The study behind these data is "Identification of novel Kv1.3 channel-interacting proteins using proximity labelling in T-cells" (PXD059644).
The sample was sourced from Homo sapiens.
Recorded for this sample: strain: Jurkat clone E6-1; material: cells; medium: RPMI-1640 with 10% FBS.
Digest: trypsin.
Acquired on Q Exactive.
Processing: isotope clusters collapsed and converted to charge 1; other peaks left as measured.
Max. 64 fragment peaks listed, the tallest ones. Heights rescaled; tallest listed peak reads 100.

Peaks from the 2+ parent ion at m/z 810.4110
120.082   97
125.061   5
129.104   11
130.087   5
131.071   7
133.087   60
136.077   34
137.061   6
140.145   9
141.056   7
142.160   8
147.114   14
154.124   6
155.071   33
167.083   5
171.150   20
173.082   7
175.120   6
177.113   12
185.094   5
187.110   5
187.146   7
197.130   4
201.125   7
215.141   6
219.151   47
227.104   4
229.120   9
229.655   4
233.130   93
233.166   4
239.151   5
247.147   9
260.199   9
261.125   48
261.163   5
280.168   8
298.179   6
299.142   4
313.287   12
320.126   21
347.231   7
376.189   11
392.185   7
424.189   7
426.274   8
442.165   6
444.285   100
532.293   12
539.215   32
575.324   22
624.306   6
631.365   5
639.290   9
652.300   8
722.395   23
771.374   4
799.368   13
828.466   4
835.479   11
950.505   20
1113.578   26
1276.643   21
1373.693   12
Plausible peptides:
- FVPYYDLFMPSLK, probability 0.80
- FVPYYDIFMPSLK, probability 0.20
Precursor neutral mass: 1618.807 Da
Ions assigned for the leading candidate: 147.11 (y1); 260.20 (y2); 347.23 (y3); 444.29 (y4); 575.32 (y5); 722.40 (y6); 835.48 (y7); 950.51 (y8); 1113.58 (y9); 1276.64 (y10); 1373.69 (y11); 247.15 (b2); 129.10 (y1-H2O); 130.09 (y1-NH3); 426.27 (y4-H2O); 219.15 (a2); 167.08 (PS-H2O internal); 185.09 (PS internal); 197.13 (VP internal); 201.13 (SL internal); 229.12 (DL internal); 233.13 (PY-CO internal); 233.17 (LF-CO internal); 261.13 (PY internal); 261.16 (LF internal); 280.17 (PSL-H2O internal); 298.18 (PSL internal); 376.19 (DLF internal); 392.19 (YDL internal); 424.19 (PYY internal); 442.17 (YYD internal); 539.22 (PYYD internal); 652.30 (PYYDL internal); 799.37 (PYYDLF internal); 120.08 (immonium F); 136.08 (immonium Y)